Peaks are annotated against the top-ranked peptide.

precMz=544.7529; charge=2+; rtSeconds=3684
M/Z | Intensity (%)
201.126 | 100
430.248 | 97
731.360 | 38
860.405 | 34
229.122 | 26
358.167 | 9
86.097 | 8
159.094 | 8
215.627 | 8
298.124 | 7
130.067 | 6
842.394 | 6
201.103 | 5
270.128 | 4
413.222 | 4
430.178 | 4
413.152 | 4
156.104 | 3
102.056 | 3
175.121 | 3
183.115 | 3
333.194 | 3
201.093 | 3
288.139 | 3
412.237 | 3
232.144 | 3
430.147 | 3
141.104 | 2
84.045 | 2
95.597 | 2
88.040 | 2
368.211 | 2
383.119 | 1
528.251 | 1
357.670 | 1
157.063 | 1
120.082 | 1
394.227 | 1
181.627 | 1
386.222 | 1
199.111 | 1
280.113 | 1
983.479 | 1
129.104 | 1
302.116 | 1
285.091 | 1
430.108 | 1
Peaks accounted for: 175.121 = y1; 232.144 = y2; 333.194 = y3; 430.248 = y4; 215.627 = y4^2; 731.360 = y6; 860.405 = y7; 229.122 = b2; 358.167 = b3; 412.237 = y4-18; 413.222 = y4-17; 528.251 = y5-17; 357.670 = y6-17^2; 842.394 = y7-18; 88.040 = a1; 201.126 = a2; 199.111 = internal PT; 302.116 = internal WD; 84.045 = Imm-E-18; 86.097 = Imm-L/I; 102.056 = Imm-E; 159.094 = Imm-W
Putative peptide: DIEWDPTGR
ID confidence: secure
Elemental formula: C47H69N13O17 | Precursor error: -2.0 ppm | Matched intensity: 85% | Backbone bonds with an ion: 6 of 8 | Stretches of unproven order: D1-I2, W4-D5

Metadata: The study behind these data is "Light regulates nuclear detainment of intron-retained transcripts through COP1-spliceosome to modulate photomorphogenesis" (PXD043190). Organism(s): Arabidopsis thaliana. The sample: genotype: DCS2 overexpression (YFP tag); treatment: immunoprecipitation bait DCS2 (YFP tag). The digest was prepared with trypsin. Setup: Orbitrap Fusion, HCD.